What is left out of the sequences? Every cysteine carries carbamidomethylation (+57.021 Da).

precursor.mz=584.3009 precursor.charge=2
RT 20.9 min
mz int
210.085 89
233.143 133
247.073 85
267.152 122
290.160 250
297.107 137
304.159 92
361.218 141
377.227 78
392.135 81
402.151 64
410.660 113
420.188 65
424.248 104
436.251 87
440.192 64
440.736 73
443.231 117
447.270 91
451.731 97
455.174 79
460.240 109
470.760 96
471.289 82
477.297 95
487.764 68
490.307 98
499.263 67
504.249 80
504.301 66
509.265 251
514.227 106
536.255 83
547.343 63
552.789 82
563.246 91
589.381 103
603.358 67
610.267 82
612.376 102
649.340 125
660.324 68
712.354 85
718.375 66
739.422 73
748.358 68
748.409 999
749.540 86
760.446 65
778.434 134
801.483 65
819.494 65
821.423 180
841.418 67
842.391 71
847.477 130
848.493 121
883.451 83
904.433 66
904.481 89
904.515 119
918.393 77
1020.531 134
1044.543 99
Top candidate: VPHLGLMVGNM - probable, 95%
PTMs: none
Matched intensity: 24%
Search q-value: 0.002
Protein: oligopeptidase A (Amuc_2167, B2UPU6)
Location: 458-468
Taxon: Akkermansia muciniphila
Fragment ions: b(7) at 748.409; b(8) at 847.477; b(9) at 904.515; b(8) 2+ at 424.248; b(4) at 447.270; y(2)-NH3 at 247.073; b(5) at 504.301; y(4) at 420.188; a(8) at 819.494

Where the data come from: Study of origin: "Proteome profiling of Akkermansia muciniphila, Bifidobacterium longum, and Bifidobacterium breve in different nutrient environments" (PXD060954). Organism(s): Akkermansia muciniphila ATCC BAA-835. Recorded for this sample: strain: ATCC BAA-835; treatment: monoculture; medium: BHI base medium; material: cell pellet; time: 24 h. Proteins were cut into peptides with trypsin. Mass spectrometer: timsTOF Pro.